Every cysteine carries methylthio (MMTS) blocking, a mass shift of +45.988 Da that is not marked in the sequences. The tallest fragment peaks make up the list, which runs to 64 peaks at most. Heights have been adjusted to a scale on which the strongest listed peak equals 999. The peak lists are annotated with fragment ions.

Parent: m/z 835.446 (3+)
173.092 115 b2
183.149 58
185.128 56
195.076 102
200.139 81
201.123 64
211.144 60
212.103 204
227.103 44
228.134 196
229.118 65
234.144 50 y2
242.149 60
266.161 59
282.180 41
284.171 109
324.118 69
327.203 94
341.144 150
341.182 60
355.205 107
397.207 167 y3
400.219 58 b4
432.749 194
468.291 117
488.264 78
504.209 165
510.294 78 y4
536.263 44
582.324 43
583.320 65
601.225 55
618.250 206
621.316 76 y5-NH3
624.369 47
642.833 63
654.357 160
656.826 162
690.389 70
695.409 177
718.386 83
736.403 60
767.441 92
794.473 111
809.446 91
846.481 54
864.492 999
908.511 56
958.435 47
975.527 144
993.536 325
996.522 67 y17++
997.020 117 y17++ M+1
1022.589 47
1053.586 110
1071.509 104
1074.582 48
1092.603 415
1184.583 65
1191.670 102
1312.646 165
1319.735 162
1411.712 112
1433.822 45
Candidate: TALNIANDQDVDLKELLQLYSK (probable)
PTMs: none | Calculated mass: 2503.3170 Da | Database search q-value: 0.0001 | Protein: Midasin (MDN1, Q12019) | Location: 1426-1447 | Organism: Saccharomyces cerevisiae

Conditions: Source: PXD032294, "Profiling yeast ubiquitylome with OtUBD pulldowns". organism=Saccharomyces cerevisiae. Sample conditions: material: whole cell lysate, affinity pulldown eluate; medium: YPD; time: mid-exponential phase. Cleavage enzyme: trypsin. Data were collected on Q Exactive.